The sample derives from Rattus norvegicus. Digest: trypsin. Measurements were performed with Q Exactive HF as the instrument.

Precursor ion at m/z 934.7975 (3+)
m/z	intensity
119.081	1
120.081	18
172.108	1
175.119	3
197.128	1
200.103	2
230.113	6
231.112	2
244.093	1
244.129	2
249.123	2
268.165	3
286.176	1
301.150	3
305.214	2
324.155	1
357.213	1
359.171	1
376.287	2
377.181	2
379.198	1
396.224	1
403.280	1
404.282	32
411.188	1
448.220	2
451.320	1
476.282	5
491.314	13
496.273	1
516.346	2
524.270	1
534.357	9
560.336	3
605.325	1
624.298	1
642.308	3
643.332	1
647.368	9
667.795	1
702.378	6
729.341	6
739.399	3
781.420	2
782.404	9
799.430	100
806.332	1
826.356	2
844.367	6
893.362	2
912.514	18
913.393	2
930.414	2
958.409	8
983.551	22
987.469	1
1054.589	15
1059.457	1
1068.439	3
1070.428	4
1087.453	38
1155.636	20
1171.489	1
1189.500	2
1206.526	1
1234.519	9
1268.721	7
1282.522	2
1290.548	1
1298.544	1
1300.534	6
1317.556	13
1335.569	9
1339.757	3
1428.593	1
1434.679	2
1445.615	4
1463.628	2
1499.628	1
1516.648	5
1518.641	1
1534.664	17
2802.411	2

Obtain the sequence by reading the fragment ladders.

At charge 3+, a precursor m/z of 934.7975 gives a neutral mass of 2801.371 Da.

Stepping through the y ions from the C-terminus, beginning from water plus a proton (19.018):
y1 175.119: +156.101 = R
y 476.282: +301.163 = an open gap
y 605.325: +129.043 = E
y 702.378: +97.053 = P
y 799.430: +97.052 = P
y 912.514: +113.084 = L/I
y 983.551: +71.037 = A
y 1054.589: +71.038 = A
y 1155.636: +101.047 = T
y 1268.721: +113.085 = L/I
y 1339.757: +71.036 = A
Remainder from the last y ion to MH+: 1462.62 = an open gap

b series, N-terminal residue first, counted from a proton (1.007):
b1 404.282: +403.275 = V with the terminal +304.21
b2 491.314: +87.032 = S
b3 642.308: +150.994 = C(+47.98)
b4 729.341: +87.033 = S
b5 844.367: +115.026 = D
b6 958.409: +114.042 = N
b7 1087.453: +129.044 = E
b8 1234.519: +147.066 = F
b9 1335.569: +101.050 = T
b10 1463.628: +128.059 = Q
b11 1534.664: +71.036 = A

Reading, N- to C-terminus: [TMTpro]-VSC[Trioxidation]SDNEFTQALTAALPPE[301.163 Da]R (unresolved stretches are given as masses). L = Leu or Ile.

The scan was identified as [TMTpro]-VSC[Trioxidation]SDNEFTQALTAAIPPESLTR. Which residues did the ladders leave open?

SLT accounts for the 301.163 gap (calc. 301.164).
Its calculated mass is 2801.371 Da, and the precursor gives 2801.371.

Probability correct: 0.90
Ions assigned:
imm F 120.081
int(QA-CO) 172.108
y1 175.119
int(QA) 200.103
int(TQ) 230.113
int(FT-H2O) 231.112
int(NE) 244.093
int(TAA) 244.129
int(FT) 249.123
int(ALT-H2O) 268.165
int(ALT) 286.176
int(TQA) 301.150
intact tag 305.214
int(PPE) 324.155
int(ALTA) 357.213
int(FTQ-H2O) 359.171
a1 376.287
int(FTQ) 377.181
b1 404.282
int(PPES) 411.188
int(FTQA) 448.220
y4 476.282
b2 491.314
int(PPESL) 524.270
y5 605.325
b3-H2O 624.298
b3 642.308
y6 702.378
b4 729.341
y7-H2O 781.420
y7-NH3 782.404
y7 799.430
b5-H2O 826.356
b5 844.367
y8 912.514
a6 930.414
b6 958.409
y9 983.551
y10 1054.589
a7 1059.457
b7-NH3 1070.428
b7 1087.453
y11 1155.636
a8 1206.526
b8 1234.519
y12 1268.721
b9-H2O 1317.556
b9 1335.569
y13 1339.757
b10-H2O 1445.615
b10 1463.628
b11-H2O 1516.648
b11 1534.664